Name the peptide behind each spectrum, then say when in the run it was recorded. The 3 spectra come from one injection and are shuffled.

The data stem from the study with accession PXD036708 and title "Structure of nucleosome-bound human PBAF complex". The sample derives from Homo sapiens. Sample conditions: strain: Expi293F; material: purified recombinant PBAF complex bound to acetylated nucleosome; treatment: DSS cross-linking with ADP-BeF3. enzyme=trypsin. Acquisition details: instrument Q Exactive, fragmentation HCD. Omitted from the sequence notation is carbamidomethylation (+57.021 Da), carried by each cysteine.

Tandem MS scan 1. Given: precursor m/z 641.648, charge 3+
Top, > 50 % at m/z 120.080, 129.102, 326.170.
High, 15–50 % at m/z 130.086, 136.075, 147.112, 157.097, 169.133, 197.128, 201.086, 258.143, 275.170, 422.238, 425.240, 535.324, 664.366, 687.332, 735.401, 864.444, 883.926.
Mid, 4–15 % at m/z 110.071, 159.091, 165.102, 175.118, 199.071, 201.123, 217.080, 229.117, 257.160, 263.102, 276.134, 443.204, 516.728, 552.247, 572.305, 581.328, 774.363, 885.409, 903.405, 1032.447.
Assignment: GVPVEVFDSEEAEIFQK [high, 99%]
Annotated peaks: 120.08 [immonium F] | 129.10 [a2+] | 130.09 [y1-NH3+] | 147.11 [y1+] | 157.10 [b2+] | 169.13 [internal-VP-CO] | 197.13 [internal-VP] | 199.07 [internal-SE-H2O] | 201.09 [internal-EA] | 201.12 [internal-VE-CO] | 217.08 [internal-SE] | 229.12 [internal-VE] | 257.16 [y2-H2O+] | 258.14 [y2-NH3+] | 263.10 [internal-FD] | 275.17 [y2+] | 276.13 [internal-FQ] | 326.17 [internal-PVE] | 422.24 [y3+] | 425.24 [internal-VPVE] | 535.32 [y4+] | 572.31 [internal-PVEVF] | 581.33 [b6+] | 664.37 [y5+] | 687.33 [internal-PVEVFD] | 735.40 [y6+] | 864.44 [y7+] | 883.93 [y15++]
tR = 89.3 min

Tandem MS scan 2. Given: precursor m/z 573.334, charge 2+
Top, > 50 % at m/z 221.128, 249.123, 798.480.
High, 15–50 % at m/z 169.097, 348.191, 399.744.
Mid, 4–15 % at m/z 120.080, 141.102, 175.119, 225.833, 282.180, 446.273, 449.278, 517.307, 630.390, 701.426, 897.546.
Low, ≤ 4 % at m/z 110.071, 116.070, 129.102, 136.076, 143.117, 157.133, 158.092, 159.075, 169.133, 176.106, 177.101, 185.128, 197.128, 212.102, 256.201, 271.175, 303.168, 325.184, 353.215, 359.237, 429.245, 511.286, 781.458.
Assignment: TFVPAIASAIR [high, 99%]
Annotated peaks: 120.08 [immonium F] | 141.10 [internal-PA-CO] | 157.13 [internal-AI-CO] | 158.09 [y1-NH3+] | 159.08 [internal-AS] | 169.10 [internal-PA] | 169.13 [internal-VP-CO] | 175.12 [y1+] | 185.13 [internal-AI] | 197.13 [internal-VP] | 221.13 [a2+] | 249.12 [b2+] | 271.18 [y2-NH3+] | 282.18 [internal-PAI] | 348.19 [b3+] | 353.22 [internal-PAIA] | 359.24 [y3+] | 399.74 [y8++] | 429.25 [y4-NH3+] | 446.27 [y4+] | 449.28 [y9++] | 511.29 [internal-PAIASA] | 517.31 [y5+] | 630.39 [y6+] | 701.43 [y7+] | 781.46 [y8-NH3+] | 798.48 [y8+] | 897.55 [y9+]
tR = 68.8 min

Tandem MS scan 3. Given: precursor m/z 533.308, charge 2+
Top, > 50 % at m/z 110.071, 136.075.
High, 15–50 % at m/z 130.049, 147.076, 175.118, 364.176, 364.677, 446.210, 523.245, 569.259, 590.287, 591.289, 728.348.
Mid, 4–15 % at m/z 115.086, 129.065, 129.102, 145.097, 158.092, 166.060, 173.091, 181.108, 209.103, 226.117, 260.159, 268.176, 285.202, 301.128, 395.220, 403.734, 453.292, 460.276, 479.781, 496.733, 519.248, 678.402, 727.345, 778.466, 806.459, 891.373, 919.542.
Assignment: KRPAPQQIQ [high, 99%]
Annotated peaks: 129.07 [y1-H2O+] | 130.05 [y1-NH3+] | 147.08 [y1+] | 260.16 [y2+] | 268.18 [b2-NH3+] | 285.20 [b2+] | 395.22 [b7-NH3++] | 403.73 [b7++] | 453.29 [b4+] | 460.28 [b8++] | 678.40 [b6+] | 778.47 [a7+] | 806.46 [b7+] | 919.54 [b8+]
tR = 13.8 min